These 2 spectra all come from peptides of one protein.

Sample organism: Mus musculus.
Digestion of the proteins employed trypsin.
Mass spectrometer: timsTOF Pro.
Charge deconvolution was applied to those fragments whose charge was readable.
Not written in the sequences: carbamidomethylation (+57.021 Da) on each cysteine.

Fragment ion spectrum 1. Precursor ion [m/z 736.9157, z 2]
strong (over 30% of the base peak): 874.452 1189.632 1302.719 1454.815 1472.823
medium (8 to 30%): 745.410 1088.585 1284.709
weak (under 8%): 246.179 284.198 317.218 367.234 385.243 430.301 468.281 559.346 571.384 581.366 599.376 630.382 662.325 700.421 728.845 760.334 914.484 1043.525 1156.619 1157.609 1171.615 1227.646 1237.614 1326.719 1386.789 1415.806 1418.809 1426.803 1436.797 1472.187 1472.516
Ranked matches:
- GILTK[+86.0368]EDAELAVK - 90%
Matched peaks:
246.179 y2
284.198 b3
317.218 y3
367.234 b4-H2O
385.243 b4
430.301 y4
559.346 y5
571.384 a5
581.366 b5-H2O
599.376 b5
630.382 y6
745.410 y7
874.452 y8
914.484 b8
1043.525 b9
1088.585 y9
1156.619 b10
1171.615 y10-H2O
1189.632 y10
1227.646 b11
1284.709 y11-H2O
1302.719 y11
1326.719 b12
1415.806 y12
1472.823 p

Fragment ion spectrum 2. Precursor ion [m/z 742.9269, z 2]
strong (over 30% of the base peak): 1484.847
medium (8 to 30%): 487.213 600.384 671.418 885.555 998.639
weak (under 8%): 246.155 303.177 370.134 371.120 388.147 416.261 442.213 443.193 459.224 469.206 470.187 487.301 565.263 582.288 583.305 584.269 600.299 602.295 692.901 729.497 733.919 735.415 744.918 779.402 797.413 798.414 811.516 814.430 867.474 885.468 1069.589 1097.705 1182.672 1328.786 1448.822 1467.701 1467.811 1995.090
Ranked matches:
- TGNDVLK[+86.0368]ALALGAR - 90%
Matched peaks:
246.155 y2
303.177 y3
370.134 b4-H2O
371.120 b4-NH3
388.147 b4
416.261 y4
469.206 b5-H2O
470.187 b5-NH3
487.213 b5
487.301 y5
582.288 b6-H2O
600.299 b6
600.384 y6
671.418 y7
733.919 p-H2O^2
797.413 b7-NH3
814.430 b7
885.468 b8
885.555 y8
998.639 y9
1069.589 b10
1097.705 y10
1182.672 b11
1484.847 p

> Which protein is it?
2-Hydroxyacid oxidase 2 (Hao2, Q9NYQ2).

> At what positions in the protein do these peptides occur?
GILTKEDAELAVK (225-237), TGNDVLKALALGAR (284-297).

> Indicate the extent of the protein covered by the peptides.
27 of 353 amino acid residues (8%).